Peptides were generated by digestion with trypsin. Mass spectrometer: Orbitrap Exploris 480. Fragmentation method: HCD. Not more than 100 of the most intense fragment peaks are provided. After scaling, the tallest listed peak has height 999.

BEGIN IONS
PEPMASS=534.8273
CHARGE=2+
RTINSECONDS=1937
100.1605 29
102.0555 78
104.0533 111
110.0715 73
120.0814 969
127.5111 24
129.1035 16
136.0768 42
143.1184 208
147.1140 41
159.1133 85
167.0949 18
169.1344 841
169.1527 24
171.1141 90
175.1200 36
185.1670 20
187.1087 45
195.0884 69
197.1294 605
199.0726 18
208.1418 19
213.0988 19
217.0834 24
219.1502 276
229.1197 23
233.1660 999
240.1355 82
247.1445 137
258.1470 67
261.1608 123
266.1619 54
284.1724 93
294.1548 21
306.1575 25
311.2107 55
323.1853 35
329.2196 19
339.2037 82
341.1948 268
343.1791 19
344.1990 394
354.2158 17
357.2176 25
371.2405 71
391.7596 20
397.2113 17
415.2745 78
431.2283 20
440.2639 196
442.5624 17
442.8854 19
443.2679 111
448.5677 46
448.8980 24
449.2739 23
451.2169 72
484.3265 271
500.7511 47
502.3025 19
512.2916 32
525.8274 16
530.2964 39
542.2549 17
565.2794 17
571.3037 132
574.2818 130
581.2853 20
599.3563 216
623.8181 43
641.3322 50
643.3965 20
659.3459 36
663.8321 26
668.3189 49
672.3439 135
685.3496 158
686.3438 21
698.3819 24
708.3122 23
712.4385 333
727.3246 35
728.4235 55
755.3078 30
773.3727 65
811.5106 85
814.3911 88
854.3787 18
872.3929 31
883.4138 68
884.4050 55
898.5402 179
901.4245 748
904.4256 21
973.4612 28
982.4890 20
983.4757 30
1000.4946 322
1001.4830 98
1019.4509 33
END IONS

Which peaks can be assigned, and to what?
y6 = 712.4385 | y4 = 484.3265 | y5 = 599.3563 | a2 = 143.1184 | y8 = 898.5402 | b2 = 171.1141 | y7 = 811.5106 | b3-H2O = 240.1355 | b4-H2O = 339.2037 | y3 = 371.2405 | b3 = 258.1470 | y1 = 175.1200 | b4 = 357.2176 | a4 = 329.2196 | y3-NH3 = 354.2158 | p-H2O 2+ = 525.8274

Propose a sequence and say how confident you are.
GLSVIDLPVR
Probability: 99%

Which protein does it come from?
Phosphoribosylformylglycinamidine synthase (C3Y92_11965, A0A4P6HRH7, Solidesulfovibrio carbinolicus), residues 158 to 167.

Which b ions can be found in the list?
b2, b3 and b4.